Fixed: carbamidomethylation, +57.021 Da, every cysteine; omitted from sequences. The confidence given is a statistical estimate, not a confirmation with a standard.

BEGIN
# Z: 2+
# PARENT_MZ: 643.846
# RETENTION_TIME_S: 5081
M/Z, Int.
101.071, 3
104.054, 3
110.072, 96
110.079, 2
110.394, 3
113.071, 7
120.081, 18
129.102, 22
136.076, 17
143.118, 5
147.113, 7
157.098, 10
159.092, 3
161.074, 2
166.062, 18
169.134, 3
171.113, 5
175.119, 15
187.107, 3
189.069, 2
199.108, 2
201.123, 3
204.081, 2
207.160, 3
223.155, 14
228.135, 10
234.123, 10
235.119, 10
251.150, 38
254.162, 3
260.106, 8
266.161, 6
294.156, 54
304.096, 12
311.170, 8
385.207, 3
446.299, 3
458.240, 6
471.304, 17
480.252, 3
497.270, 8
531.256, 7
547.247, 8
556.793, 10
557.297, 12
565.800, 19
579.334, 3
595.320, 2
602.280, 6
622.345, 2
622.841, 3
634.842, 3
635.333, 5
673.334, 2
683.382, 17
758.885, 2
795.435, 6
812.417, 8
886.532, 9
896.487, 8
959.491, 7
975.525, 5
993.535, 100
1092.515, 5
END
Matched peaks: y1 +R at 175.12; y5 at 595.32; y7 +SI at 795.44; y8 +T at 896.49; y9 +P at 993.54; y9^2+ at 497.27; y10^2+ +H at 565.80; b1 +[+43.0058]-I at 157.10; b2 +H at 294.16; b10^2+ at 556.79; y9-18 at 975.53; a1 at 129.10; a2 at 266.16; precursor-18^2+ at 634.84; precursor-17^2+ at 635.33; internal PT-28 at 171.11; internal PT at 199.11; internal SI at 201.12; internal HP at 235.12; immonium H at 110.07; immonium Y at 136.08; b10^2+ isotope at 557.30
Likeliest peptide: [+43.0058]-IHPTSIISGYR 0.85
Modified residues: carbamylation on the N-terminus; Chemical formula: C57H91N17O17; Monoisotopic mass: 1285.6779 Da; Share of listed intensity explained: 58%; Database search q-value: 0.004; Order taken from the database: S5-I6, I7-Y10

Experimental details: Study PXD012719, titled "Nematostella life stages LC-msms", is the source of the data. The sample material stems from Nematostella vectensis. Cleavage enzyme: trypsin. MS2 spectra: HCD, acquired on Q Exactive.